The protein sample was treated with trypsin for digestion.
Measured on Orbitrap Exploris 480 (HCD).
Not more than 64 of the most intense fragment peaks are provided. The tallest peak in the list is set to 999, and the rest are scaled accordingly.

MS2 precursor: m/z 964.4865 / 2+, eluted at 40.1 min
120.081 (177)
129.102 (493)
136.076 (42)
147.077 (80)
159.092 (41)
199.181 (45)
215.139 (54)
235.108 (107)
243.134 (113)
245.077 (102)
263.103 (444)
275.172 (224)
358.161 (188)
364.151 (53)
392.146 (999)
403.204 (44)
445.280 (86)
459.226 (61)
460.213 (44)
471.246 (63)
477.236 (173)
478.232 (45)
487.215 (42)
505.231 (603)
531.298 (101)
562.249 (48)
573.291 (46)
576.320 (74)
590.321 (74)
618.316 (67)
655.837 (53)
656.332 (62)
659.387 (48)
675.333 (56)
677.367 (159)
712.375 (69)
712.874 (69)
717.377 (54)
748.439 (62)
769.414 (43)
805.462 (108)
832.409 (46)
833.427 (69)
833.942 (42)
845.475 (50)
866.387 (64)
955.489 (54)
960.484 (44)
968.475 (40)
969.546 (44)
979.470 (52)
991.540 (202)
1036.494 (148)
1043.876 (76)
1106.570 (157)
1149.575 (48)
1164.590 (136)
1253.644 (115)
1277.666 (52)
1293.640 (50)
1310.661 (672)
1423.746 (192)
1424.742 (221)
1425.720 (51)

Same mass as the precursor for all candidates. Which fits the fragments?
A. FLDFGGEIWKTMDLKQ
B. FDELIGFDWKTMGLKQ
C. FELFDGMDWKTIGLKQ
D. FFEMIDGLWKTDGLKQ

B, FDELIGFDWKTMGLKQ. Counting the matched b and y ions gives 2 for A, 18 for B, 3 for C and 3 for D.

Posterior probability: 99%
Interpreted peaks:
147.077  y1
275.172  y2
445.280  y4
576.320  y5
677.367  y6
805.462  y7
991.540  y8
1106.570  y9
1253.644  y10
1310.661  y11
655.837  y11(2+)
1423.746  y12
712.375  y12(2+)
263.103  b2
392.146  b3
505.231  b4
618.316  b5
675.333  b6
1293.640  y11-NH3
235.108  a2
364.151  a3
477.236  a4
590.321  a5
955.489  parent-H2O(2+)
215.139  EL-CO internal
243.134  EL internal
245.077  DE internal
358.161  DEL internal
403.204  TMGL internal
471.246  DELI internal
120.081  imm(F)
159.092  imm(W)
712.874  y12(2+) iso1
1424.742  y12 iso1